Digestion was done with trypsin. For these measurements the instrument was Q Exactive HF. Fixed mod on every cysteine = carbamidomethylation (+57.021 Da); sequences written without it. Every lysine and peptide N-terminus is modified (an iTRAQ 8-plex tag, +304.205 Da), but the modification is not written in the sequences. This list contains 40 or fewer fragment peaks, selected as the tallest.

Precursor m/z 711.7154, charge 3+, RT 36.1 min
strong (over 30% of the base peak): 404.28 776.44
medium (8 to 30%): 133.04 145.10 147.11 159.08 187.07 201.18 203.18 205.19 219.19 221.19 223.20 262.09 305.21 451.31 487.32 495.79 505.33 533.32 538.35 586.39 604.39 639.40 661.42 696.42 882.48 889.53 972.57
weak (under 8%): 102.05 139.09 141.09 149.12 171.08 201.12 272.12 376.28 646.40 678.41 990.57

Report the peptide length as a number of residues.
15 residues.

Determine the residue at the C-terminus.
Lysine (K).

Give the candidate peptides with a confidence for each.
VTVGDITCTGEGTSK (prob. 99%)

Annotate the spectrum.
451.31: y1, 538.35: y2, 639.40: y3, 696.42: y4, 882.48: y6, 404.28: b1, 505.33: b2, 604.39: b3, 661.42: b4, 776.44: b5, 889.53: b6, 990.57: b7, 678.41: y4-H2O, 487.32: b2-H2O, 586.39: b3-H2O, 972.57: b7-H2O, 376.28: a1, 159.08: internal TG, 187.07: internal GE, 201.12: internal TV, 262.09: internal TC, 272.12: internal VGD, 102.05: immonium E, 133.04: immonium C(cam), 305.21: intact tag

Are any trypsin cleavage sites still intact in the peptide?
Count: 0.

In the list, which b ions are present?
b1, b2, b3, b4, b5, b6 and b7.